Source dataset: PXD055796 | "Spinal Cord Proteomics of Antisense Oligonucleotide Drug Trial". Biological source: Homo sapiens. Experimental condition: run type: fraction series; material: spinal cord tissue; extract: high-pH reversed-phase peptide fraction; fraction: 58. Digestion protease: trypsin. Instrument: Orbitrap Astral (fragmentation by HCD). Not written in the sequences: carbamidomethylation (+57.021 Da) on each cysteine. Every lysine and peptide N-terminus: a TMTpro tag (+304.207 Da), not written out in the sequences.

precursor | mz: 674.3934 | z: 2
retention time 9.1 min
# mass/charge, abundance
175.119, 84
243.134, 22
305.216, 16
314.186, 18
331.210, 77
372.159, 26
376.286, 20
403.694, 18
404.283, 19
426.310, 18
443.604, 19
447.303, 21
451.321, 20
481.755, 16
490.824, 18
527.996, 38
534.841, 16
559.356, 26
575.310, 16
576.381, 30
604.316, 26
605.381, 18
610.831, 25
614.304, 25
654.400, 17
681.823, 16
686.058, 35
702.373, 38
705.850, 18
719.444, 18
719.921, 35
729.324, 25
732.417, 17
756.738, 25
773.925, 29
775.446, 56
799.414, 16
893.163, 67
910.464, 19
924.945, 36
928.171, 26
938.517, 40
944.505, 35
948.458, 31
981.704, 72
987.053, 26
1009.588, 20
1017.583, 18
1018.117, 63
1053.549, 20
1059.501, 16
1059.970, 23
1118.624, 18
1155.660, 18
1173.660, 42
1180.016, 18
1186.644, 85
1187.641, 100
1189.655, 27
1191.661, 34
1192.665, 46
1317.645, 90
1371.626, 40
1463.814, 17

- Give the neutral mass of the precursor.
  1346.772 Da. Working: subtract the proton mass 1.00728 from the m/z, then multiply by 2.

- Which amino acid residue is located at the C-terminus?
  It is arginine (R).

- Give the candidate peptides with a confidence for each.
  - VLEELEGVR | 0.98

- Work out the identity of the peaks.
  [(175.119, "y1+"), (331.210, "y3+"), (775.446, "b4+"), (1173.660, "b8+"), (702.373, "y6+"), (944.505, "y8+"), (376.286, "a1+"), (404.283, "b1+"), (1155.660, "b8-H2O+"), (314.186, "y3-NH3+"), (1017.583, "b6+"), (305.216, "tag ion")]

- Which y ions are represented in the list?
  y1, y3, y6 and y8.

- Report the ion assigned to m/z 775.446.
  The ion b4+ gives the peak at m/z 775.446; it corresponds to the first 4 residues (VLEE), charge 1+.